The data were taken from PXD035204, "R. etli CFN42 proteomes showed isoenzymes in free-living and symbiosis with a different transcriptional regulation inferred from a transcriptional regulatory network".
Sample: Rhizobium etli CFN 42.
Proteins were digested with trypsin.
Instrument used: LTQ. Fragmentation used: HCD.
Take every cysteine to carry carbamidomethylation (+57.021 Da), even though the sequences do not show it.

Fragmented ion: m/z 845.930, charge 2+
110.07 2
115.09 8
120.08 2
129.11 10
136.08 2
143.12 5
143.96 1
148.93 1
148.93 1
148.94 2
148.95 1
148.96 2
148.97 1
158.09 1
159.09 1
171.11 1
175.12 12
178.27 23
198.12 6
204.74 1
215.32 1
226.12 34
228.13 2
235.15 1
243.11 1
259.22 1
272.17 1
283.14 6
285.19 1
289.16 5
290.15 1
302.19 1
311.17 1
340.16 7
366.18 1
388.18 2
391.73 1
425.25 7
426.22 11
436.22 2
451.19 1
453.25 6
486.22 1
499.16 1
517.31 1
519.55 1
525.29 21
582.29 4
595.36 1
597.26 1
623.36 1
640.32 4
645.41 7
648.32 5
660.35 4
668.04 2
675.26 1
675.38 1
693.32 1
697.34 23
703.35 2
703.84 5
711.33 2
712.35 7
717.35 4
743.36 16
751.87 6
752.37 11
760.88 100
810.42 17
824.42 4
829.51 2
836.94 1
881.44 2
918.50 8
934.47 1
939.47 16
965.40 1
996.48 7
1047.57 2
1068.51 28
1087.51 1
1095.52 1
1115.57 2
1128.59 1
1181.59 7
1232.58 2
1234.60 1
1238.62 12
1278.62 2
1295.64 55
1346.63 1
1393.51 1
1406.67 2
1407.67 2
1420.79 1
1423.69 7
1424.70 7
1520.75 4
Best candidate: GLPQGGLEELGDVHNR
Conf.: 0.99
Formula: C71H115N23O25 | Matched intensity: 75% | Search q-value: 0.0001 | Organism: Rhizobium etli | Neutral mass: 1689.845 Da
Ions assigned: 760.88 -> y14 2+, 1295.64 -> y12, 226.12 -> int. PQ, 1068.51 -> y9, 697.34 -> y6, 525.29 -> y4, 810.42 -> y7, 939.47 -> y8, 175.12 -> y1, 1238.62 -> y11, 426.22 -> y3, 752.37 -> y14-NH3 2+, 1181.59 -> y10, 425.25 -> a5, 1424.70 -> y13 M+1, 712.35 -> y13 2+, 340.16 -> int. PQGG, 1423.69 -> y13, 283.14 -> int. PQG, 198.12 -> int. PQ-CO, 453.25 -> b5, 751.87 -> y14-H2O 2+, 648.32 -> y12 2+, 143.12 -> a2, 703.84 -> y13-NH3 2+, 289.16 -> y2, 582.29 -> y10-H2O 2+, 1520.75 -> y14, 640.32 -> y5, 1407.67 -> y13-NH3 M+1, 436.22 -> b5-NH3, 110.07 -> immonium H, 1278.62 -> y12-NH3, 703.35 -> y13-H2O 2+, 881.44 -> b9, 228.13 -> int. GGL, 1406.67 -> y13-NH3, 243.11 -> int. QGG, 595.36 -> a7, 171.11 -> b2, 623.36 -> b7, 158.09 -> y1-NH3